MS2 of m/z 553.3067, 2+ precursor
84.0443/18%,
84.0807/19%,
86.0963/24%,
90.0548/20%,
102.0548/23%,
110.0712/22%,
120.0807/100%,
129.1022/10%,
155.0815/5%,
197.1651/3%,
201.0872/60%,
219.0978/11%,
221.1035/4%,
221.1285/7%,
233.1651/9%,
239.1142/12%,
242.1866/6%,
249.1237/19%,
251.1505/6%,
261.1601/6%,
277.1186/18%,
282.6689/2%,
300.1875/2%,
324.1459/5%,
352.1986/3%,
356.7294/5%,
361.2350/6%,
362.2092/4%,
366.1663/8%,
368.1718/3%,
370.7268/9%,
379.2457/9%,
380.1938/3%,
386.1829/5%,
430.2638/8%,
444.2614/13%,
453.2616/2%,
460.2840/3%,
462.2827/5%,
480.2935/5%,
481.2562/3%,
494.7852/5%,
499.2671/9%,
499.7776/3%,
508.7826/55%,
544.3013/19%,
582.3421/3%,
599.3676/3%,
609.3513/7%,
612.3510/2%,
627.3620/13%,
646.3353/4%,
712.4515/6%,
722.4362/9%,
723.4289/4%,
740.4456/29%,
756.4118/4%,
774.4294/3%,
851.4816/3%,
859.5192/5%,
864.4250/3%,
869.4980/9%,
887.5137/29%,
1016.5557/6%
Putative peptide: KLHTFLFEA
Posterior probability: 99%
Could also be: n/a
Mods: none
Monoisotopic mass: 1104.5968 Da
Error: +1.9 ppm
Backbone bonds with an ion: 7 of 8
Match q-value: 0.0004
Species: Homo sapiens
Residues the ladder does not order: K1-L2
Marked peaks: y1 90.0548 | y2 219.0978 | y3 366.1663 | y7 864.4250 | b2 242.1866 | b3 379.2457 | b4 480.2935 | b5 627.3620 | b6 740.4456 | b6++ 370.7268 | b7 887.5137 | b7++ 444.2614 | b8 1016.5557 | b8++ 508.7826 | y2-H2O 201.0872 | b3-H2O 361.2350 | b4-H2O 462.2827 | b5-H2O 609.3513 | b6-H2O 722.4362 | b6-NH3++ 362.2092 | b7-H2O 869.4980 | b8-H2O++ 499.7776 | a5 599.3676 | a6 712.4515 | a7 859.5192 | p-H2O++ 544.3013 | internal HT-H2O 221.1035 | internal TF-CO 221.1285 | internal FL-CO 233.1651 | internal HT 239.1142 | internal TF 249.1237 | internal LH 251.1505 | internal FL 261.1601 | internal FE 277.1186 | internal LHT 352.1986 | internal HTF-H2O 368.1718 | internal HTF 386.1829 | internal LHTF 499.2671 | imm. E-H2O 84.0443 | imm. K-NH3 84.0807 | imm. L/I 86.0963 | imm. E 102.0548 | imm. H 110.0712 | imm. F 120.0807

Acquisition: Sample origin: Homo sapiens. Experimental condition: run type: fraction series; strain: SK-N-MC expressing HLA-A*02:01; material: cells; health: Ewing sarcoma; treatment: interferon gamma; dose: 100 IU/mL; time: 24 h; extract: HLA class I peptides (bb7.2 immunoprecipitation); fraction: 8. There was no protease digestion in this experiment. Instrument = Orbitrap Fusion; fragmentation = HCD.